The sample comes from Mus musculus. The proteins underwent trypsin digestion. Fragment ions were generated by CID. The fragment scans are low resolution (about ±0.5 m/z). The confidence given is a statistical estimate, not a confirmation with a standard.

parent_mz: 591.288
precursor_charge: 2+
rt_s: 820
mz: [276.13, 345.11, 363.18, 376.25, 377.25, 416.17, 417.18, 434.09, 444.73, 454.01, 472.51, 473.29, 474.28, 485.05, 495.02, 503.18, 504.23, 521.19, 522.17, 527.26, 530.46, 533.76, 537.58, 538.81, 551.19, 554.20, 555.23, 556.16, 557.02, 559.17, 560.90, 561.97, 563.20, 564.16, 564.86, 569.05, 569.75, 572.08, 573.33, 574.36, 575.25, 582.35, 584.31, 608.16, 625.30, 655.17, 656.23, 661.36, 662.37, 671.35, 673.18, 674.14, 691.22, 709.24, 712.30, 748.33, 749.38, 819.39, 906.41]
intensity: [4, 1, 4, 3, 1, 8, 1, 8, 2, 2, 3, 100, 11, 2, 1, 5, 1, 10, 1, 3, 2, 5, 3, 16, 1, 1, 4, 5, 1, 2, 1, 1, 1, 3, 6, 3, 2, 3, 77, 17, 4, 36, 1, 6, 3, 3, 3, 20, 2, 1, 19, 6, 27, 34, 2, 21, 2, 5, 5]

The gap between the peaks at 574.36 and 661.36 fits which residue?
It works out to 87.00, which fits serine (S) (residue mass 87.03).

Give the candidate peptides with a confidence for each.
* C(cam)DSASSTPK(tmt) (99%)

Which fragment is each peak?
276.13  b2
363.18  b3
376.25  y1
377.25  y1 isotope
416.17  b4-H2O
417.18  b4-H2O isotope
434.09  b4
473.29  y2
474.28  y2 isotope
503.18  b5-H2O
504.23  b5-H2O isotope
521.19  b5
522.17  b5 isotope
574.36  y3
575.25  y3 isotope
582.35  precursor-H2O++
608.16  b6
661.36  y4
662.37  y4 isotope
691.22  b7-H2O
709.24  b7
748.33  y5
749.38  y5 isotope
819.39  y6
906.41  y7

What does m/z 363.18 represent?
The peak at m/z 363.18 comes from b3, that is, the first 3 residues (CDS), charge 1+.

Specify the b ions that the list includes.
b2, b3, b4, b5, b6 and b7.